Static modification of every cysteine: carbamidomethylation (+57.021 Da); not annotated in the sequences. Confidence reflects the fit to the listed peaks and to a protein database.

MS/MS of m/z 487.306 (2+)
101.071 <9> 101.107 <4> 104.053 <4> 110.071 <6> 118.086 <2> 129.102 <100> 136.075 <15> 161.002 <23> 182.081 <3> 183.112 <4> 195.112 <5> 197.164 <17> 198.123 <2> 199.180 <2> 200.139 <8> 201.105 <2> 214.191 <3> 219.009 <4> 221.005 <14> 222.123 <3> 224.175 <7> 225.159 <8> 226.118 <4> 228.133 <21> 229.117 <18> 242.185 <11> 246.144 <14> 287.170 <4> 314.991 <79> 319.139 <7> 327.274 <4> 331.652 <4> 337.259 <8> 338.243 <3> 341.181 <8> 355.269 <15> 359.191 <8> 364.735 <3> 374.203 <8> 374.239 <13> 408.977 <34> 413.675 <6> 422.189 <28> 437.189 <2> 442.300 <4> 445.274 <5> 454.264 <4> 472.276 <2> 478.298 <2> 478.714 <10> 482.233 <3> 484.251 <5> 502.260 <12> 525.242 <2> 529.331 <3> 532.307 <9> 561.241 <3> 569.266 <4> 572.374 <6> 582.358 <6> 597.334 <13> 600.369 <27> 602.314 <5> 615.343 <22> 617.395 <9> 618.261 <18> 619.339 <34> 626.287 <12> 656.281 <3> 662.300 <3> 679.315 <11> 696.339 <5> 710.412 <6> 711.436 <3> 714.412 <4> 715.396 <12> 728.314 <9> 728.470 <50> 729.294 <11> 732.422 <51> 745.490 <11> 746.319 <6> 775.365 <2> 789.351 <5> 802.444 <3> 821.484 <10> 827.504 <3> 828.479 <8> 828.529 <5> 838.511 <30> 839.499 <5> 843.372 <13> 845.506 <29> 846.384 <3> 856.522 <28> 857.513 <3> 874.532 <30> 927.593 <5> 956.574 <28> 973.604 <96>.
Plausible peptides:
#1 KLISSAKQV, 99%
Formula: C43H80N12O13 | Calculated monoisotopic mass: 972.5968 Da | Intensity explained: 47% | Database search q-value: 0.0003 | Precursor neutral mass: 972.597 Da | Order not fixed by the main ion series: none
Assignments:
precursor: 973.604
y7: 732.422
b7: 728.470
y6: 619.339
b8-18: 838.511
y8: 845.506
b8: 856.522
b6: 600.369
y2-18: 228.133
y2-17: 229.117
b3: 355.269
y2: 246.144
y3: 374.239
y7-17: 715.396
b2: 242.185
imm Q: 101.071
y5: 532.307
b3-18: 337.259
b2-17: 225.159
ISSA internal: 359.191
y8-17: 828.479
SSAK internal: 374.203
b2-18: 224.175
b6-18: 582.358
a6: 572.374
y6-17: 602.314
b8-17: 839.499
y4: 445.274
a8: 828.529
a1: 101.107
y7-18: 714.412
SAK internal: 287.170
b4: 442.300
a3: 327.274
b5: 529.331
a2: 214.191
b7-17: 711.436
b3-17: 338.243
b7(2+): 364.735
precursor-18(2+): 478.298
y1: 118.086

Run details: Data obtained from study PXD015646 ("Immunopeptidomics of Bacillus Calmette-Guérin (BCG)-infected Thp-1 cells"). Sample conditions: organism: Homo sapiens infected with Mycobacterium bovis BCG; strain: THP-1; material: macrophage-like cells (PMA-differentiated); treatment: infection with BCG-GFP; extract: HLA class I-bound peptides (W6/32 immunoprecipitation); fraction: pooled odd HPLC fractions. The peptides went into the measurement without being digested by a protease. Tandem mass spectra were obtained on Orbitrap Fusion Lumos.